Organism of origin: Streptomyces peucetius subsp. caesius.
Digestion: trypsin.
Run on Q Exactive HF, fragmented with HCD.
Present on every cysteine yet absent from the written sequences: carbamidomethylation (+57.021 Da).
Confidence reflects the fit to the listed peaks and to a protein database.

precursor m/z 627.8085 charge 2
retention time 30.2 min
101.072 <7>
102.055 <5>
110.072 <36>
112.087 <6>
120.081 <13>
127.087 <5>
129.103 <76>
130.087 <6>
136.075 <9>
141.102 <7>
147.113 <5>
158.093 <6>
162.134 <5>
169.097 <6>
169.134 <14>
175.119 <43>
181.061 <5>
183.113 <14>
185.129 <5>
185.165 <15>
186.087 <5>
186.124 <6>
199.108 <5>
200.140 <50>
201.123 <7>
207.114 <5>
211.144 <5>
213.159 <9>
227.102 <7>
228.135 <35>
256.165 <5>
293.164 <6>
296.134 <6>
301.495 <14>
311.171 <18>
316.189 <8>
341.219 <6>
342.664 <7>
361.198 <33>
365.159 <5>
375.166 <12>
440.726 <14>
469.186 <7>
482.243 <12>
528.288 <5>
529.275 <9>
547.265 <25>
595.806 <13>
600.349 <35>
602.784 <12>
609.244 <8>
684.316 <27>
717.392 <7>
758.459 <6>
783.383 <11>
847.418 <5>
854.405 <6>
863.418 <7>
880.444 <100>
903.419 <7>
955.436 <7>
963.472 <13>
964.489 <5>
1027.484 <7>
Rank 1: NLM[Oxidation]PVHGEWR
ID confidence: confident, 99%
Calculated monoisotopic mass: 1253.5975 Da
Precursor error: +3.9 ppm
Backbone bonds with an ion: 7 of 9
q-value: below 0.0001
Taxon: Streptomyces peucetius
Precursor neutral mass: 1253.602 Da
Order not fixed by the main ion series: N1-L2, G7-E8
Explained peaks:
  175.119 y(1)
  361.198 y(2)
  547.265 y(4)
  684.316 y(5)
  342.664 y(5)^2
  783.383 y(6)
  880.444 y(7)
  440.726 y(7)^2
  1027.484 y(8)
  228.135 b(2)
  375.166 b(3)
  158.093 y(1)-NH3
  863.418 y(7)-NH3
  311.171 b(3)-CH4SO
  200.140 a(2)
  595.806 parent-CH4SO^2
  102.055 E immonium
  110.072 H immonium
  112.087 R-NH3 immonium